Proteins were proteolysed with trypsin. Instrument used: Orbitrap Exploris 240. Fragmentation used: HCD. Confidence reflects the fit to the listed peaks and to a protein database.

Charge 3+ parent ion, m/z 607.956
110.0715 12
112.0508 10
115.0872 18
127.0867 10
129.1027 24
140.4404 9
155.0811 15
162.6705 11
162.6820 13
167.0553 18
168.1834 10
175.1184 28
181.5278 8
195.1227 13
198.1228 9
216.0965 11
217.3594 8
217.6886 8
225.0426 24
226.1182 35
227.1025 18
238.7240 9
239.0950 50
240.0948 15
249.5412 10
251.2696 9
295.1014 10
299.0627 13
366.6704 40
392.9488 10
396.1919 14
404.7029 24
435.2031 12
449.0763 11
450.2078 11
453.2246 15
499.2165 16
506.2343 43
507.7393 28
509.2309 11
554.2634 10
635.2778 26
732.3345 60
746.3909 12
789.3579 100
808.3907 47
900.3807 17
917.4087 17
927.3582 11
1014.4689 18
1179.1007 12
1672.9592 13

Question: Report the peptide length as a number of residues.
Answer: The peptide has 16 residues.

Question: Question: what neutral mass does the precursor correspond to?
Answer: In daltons, 1820.846, from (m/z − 1.00728) × 3.

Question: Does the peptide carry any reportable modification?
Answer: No modification to report.

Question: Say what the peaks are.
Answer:
y(1) +R: 175.1184
y(3) +ME: 435.2031
y(4) +A: 506.2343
y(5) +E: 635.2778
y(6) +P: 732.3345
y(6)²⁺: 366.6704
y(7) +G: 789.3579
y(8) +Q: 917.4087
y(9) +P: 1014.4689
y(9)²⁺: 507.7393
b(7): 808.3907
b(7)²⁺: 404.7029
b(8)²⁺ +P: 453.2246
y(8)-NH3: 900.3807
y(8)-H2O²⁺: 450.2078
y(9)-NH3²⁺: 499.2165
b(7)-NH3²⁺: 396.1919
int GP-CO: 127.0867
int GP: 155.0811
int PQ-CO: 198.1228
int SQ: 216.0965
int PQ: 226.1182
int EP: 227.1025
int PQGPE: 509.2309
imm(H): 110.0715

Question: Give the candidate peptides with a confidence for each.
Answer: KPTHSQEPQGPEAMER, very strong

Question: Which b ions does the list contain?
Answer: b7 and b8.